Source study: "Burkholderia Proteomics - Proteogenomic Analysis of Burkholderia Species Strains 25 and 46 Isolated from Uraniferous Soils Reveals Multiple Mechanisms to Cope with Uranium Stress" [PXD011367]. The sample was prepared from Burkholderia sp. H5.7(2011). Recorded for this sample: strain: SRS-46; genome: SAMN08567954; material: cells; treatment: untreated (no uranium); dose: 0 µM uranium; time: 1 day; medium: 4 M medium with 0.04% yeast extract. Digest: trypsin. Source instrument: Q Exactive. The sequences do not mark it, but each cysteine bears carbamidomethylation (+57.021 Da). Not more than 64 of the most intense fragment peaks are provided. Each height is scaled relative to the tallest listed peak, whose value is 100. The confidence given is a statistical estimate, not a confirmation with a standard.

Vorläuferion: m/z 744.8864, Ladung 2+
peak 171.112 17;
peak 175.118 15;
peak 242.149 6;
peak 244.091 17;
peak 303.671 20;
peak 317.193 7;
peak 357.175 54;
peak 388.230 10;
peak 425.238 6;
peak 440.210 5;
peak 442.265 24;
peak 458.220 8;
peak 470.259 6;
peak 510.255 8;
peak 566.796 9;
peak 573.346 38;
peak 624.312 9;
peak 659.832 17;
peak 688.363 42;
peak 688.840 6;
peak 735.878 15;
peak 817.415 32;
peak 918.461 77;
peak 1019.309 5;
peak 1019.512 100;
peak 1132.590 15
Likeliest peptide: LGADLTTEDGKAAAR, 99%
Molecular formula: C61H105N19O24; Precursor mass error: +0.2 ppm; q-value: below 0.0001; Order taken from the database: L1-G2, G10-K11
Annotation:
peak 171.112 17 b2;
peak 175.118 15 y1;
peak 242.149 6 b3;
peak 244.091 17 internal-GAD;
peak 303.671 20 n/a;
peak 317.193 7 y3;
peak 357.175 54 b4;
peak 388.230 10 y4;
peak 425.238 6 n/a;
peak 440.210 5 n/a;
peak 442.265 24 a5;
peak 458.220 8 n/a;
peak 470.259 6 b5;
peak 510.255 8 y10^2;
peak 566.796 9 y11^2;
peak 573.346 38 y6;
peak 624.312 9 y12^2;
peak 659.832 17 y13^2;
peak 688.363 42 y7;
peak 688.840 6 n/a;
peak 735.878 15 precursor-18^2;
peak 817.415 32 y8;
peak 918.461 77 y9;
peak 1019.309 5 n/a;
peak 1019.512 100 y10;
peak 1132.590 15 y11